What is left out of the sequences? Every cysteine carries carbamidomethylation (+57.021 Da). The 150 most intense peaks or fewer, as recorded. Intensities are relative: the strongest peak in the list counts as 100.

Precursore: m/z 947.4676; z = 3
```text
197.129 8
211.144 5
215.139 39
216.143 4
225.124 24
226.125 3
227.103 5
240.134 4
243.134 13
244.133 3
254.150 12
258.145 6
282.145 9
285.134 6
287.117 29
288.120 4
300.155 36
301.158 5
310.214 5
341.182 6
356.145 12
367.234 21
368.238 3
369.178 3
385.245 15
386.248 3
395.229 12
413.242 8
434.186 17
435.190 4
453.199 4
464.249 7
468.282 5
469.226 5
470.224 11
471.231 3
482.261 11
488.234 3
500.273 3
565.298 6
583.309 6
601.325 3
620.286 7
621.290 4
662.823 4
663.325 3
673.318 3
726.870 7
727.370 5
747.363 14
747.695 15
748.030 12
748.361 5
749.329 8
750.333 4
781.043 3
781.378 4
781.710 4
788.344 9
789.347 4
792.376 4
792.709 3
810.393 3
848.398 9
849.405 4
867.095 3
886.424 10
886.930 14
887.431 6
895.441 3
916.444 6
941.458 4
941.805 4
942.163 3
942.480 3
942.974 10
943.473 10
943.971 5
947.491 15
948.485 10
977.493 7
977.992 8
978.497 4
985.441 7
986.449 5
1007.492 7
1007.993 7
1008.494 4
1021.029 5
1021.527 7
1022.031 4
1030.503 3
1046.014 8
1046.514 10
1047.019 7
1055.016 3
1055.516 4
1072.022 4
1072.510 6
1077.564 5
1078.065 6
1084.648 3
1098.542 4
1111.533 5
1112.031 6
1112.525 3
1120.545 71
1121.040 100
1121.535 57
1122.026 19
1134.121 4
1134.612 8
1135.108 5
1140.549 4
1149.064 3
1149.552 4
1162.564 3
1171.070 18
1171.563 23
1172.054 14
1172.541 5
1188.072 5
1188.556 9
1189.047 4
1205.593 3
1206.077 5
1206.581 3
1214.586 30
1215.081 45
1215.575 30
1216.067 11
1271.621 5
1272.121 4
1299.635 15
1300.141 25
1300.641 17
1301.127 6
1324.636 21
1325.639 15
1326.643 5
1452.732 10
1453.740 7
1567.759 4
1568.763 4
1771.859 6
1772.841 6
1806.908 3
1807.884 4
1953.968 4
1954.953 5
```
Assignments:
| m/z | ion |
|---|---|
| 287.117 | y2 +HM |
| 434.186 | y3 +F |
| 620.286 | y5 +SV |
| 749.329 | y6 +E |
| 848.398 | y7 +V |
| 1098.542 | y9 +LH |
| 1324.636 | y11 +PE |
| 662.823 | y11(2+) |
| 1452.732 | y12 +K |
| 726.870 | y12(2+) |
| 1567.759 | y13 +D |
| 1771.859 | y15 +GF |
| 886.424 | y15(2+) |
| 942.974 | y16(2+) +L |
| 1007.492 | y17(2+) +E |
| 1072.022 | y18(2+) +E |
| 1120.545 | y19(2+) +P |
| 1171.070 | y20(2+) +T |
| 1214.586 | y21(2+) +S |
| 1299.635 | y23(2+) +GL |
| 243.134 | b2 +EL |
| 300.155 | b3 +G |
| 413.242 | b4 +L |
| 500.273 | b5 +S |
| 601.325 | b6 +T |
| 1111.533 | y19-18(2+) |
| 1206.077 | y21-17(2+) |
| 225.124 | b2-18 |
| 282.145 | b3-18 |
| 395.229 | b4-18 |
| 482.261 | b5-18 |
| 583.309 | b6-18 |
| 215.139 | a2 |
| 385.245 | a4 |
| 941.458 | p-18(3+) |
| 227.103 | PE internal |
| 240.134 | GLS-18 internal |
| 258.145 | GLS internal |
| 285.134 | FH internal |
| 341.182 | DKP internal |
| 356.145 | PEE internal |
| 468.282 | KPEL internal |
| 470.224 | DKPE internal |
| 673.318 | PEELGF internal |
| 216.143 | a2 iso1 |
| 226.125 | b2-18 iso1 |
| 288.120 | y2 iso1 |
| 301.158 | b3 iso1 |
| 386.248 | a4 iso1 |
| 435.190 | y3 iso1 |
| 471.231 | DKPE internal iso1 |
| 621.290 | y5 iso1 |
| 663.325 | y11(2+) iso1 |
| 727.370 | y12(2+) iso1 |
| 750.333 | y6 iso1 |
| 849.405 | y7 iso1 |
| 886.930 | y15(2+) iso1 |
| 887.431 | y15(2+) iso2 |
| 943.473 | y16(2+) iso1 |
| 943.971 | y16(2+) iso2 |
| 1007.993 | y17(2+) iso1 |
| 1008.494 | y17(2+) iso2 |
| 1112.031 | y19-18(2+) iso1 |
| 1112.525 | y19-18(2+) iso2 |
| 1121.040 | y19(2+) iso1 |
| 1121.535 | y19(2+) iso2 |
| 1171.563 | y20(2+) iso1 |
| 1206.581 | y21-17(2+) iso1 |
| 1215.081 | y21(2+) iso1 |
| 1215.575 | y21(2+) iso2 |
| 1216.067 | y21(2+) iso3 |
| 1300.141 | y23(2+) iso1 |
| 1300.641 | y23(2+) iso2 |
| 1325.639 | y11 iso1 |
| 1326.643 | y11 iso2 |
| 1453.740 | y12 iso1 |
| 1568.763 | y13 iso1 |
Top hit: ELGLSTPEELGFDKPELHVESVFHM (confident, 99%)
Monoisotopic mass: 2839.3738 Da | Precursor error: +2.5 ppm | Intensity explained: 69% | Bonds covered: 18 of 24 | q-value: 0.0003 | Protein match: Cytochrome c oxidase subunit 5A, mitochondrial (PSYICH_LOCUS12015, A0A9P0GJI6) | Measured neutral mass: 2839.381 Da

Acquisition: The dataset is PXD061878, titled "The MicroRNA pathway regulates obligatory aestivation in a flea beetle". The sample comes from Psylliodes chrysocephalus. Sample details: material: whole body, adult females (pool of 4). Proteolysis: trypsin. Instrument: Q Exactive (fragmentation by HCD).